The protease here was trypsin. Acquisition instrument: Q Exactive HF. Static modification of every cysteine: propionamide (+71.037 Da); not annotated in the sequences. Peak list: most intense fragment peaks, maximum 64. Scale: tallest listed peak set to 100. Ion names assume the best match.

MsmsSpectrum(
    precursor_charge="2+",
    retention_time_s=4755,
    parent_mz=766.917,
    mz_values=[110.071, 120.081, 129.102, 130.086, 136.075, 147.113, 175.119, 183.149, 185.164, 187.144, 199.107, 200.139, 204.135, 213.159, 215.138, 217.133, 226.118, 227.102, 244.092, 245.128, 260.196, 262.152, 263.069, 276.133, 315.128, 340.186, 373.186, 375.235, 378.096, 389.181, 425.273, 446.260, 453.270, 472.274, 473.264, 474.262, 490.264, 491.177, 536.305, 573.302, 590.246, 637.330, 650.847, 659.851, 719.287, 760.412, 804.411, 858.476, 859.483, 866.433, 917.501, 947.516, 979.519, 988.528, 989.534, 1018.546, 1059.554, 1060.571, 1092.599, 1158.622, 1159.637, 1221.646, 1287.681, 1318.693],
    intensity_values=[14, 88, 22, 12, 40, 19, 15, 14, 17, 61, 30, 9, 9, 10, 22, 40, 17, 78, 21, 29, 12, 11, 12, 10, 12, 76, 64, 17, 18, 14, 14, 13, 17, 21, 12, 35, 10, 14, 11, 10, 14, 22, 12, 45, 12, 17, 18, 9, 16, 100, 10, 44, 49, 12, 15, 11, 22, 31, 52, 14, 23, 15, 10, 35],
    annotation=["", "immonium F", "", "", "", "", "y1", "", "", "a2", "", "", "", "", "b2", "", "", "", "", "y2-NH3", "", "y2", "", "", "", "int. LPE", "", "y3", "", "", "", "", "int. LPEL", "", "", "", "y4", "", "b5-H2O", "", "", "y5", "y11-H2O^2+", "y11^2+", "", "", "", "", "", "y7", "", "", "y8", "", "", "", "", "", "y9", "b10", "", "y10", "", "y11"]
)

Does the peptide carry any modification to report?
No, none.

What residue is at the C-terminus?
That is arginine (R).

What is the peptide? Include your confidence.
TLPELITQFDLSR
Estimated confidence: 0.99
Probable second peptide in the scan: DM[Oxidation]DLVEVNEAFAPQYLAVEK, 3+, precursor 766.37. Ions: 147.113 [y1] | 263.069 [b2] | 378.096 [b3] | 446.260 [y4] | 491.177 [b4] | 590.246 [b5] | 719.287 [b6] | 947.516 [y8]